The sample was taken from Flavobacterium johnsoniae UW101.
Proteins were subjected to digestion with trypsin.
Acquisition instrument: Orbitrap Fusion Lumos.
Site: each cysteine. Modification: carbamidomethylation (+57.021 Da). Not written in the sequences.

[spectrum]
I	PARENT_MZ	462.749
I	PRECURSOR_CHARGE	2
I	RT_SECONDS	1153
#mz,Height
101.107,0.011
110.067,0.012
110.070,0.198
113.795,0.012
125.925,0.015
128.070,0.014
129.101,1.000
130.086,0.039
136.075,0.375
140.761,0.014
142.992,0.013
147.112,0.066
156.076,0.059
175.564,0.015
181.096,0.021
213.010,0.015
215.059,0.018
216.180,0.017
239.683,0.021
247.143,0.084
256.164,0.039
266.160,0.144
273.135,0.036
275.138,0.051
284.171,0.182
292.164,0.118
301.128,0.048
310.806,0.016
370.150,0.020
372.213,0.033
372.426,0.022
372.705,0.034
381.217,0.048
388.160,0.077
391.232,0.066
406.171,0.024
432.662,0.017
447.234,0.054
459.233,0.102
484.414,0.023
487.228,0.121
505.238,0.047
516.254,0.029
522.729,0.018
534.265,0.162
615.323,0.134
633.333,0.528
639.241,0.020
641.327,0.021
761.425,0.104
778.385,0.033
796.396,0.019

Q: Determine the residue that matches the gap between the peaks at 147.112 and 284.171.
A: The gap comes to 137.059. The residue that fits is histidine (H), residue mass 137.059.

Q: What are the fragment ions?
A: {"147.112": "y1", "284.171": "y2", "447.234": "y3", "534.265": "y4", "633.333": "y5", "761.425": "y6", "381.217": "y6^2+", "292.164": "b2", "391.232": "b3", "641.327": "b5", "778.385": "b6", "129.101": "y1-18", "130.086": "y1-17", "266.160": "y2-18", "516.254": "y4-18", "615.323": "y5-18", "372.213": "y6-18^2+", "372.705": "y6-17^2+", "275.138": "b2-17", "273.135": "YH-28 internal", "301.128": "YH internal", "370.150": "SYH-18 internal", "388.160": "SYH internal", "487.228": "VSYH internal", "101.107": "immonium K", "110.070": "immonium H", "136.075": "immonium Y"}

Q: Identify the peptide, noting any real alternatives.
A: YKVSYHK
Assignment confidence: secure
Lower-ranked matches: n/a

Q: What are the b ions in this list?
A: b2, b3, b5 and b6.